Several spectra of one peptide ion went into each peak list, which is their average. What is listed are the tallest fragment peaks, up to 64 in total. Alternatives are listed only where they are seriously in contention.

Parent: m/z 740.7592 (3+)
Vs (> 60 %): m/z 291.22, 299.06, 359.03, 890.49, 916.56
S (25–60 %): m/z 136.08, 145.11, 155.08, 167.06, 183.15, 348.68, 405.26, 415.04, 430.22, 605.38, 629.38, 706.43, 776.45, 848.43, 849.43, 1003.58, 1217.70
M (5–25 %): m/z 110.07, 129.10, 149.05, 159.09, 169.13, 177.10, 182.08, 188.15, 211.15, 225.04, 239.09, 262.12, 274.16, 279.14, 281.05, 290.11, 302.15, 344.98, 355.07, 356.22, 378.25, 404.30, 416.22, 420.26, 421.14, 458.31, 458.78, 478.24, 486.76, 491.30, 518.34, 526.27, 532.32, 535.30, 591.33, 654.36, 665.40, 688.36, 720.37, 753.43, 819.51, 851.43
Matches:
  [+144.1021]-LSIGNFNIPGFPLTSLNK[+144.1021]: high, 99%
Mods: an iTRAQ 4-plex tag on the N-terminus and an iTRAQ 4-plex tag on K18 | Calculated mass: 2219.2558 Da | Share of listed intensity explained: 38% | Cleavages seen: 13 of 17 | Stretches of unproven order: L1-I3, G4-N5, P9-G10
Fragment annotation:
| m/z | ion |
|---|---|
| 291.22 | y1 |
| 405.26 | y2 |
| 518.34 | y3 |
| 605.38 | y4 |
| 706.43 | y5 |
| 819.51 | y6 |
| 916.56 | y7 |
| 458.78 | y7 2+ |
| 532.32 | y8 2+ |
| 1217.70 | y10 |
| 458.31 | b3 |
| 629.38 | b5 |
| 776.45 | b6 |
| 890.49 | b7 |
| 1003.58 | b8 |
| 302.15 | internal-PGF |
| 416.22 | internal-TSLN |
| 145.11 | tag ion |

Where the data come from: Sampled organism(s): Plasmodium falciparum. The peptide ions were fragmented by HCD.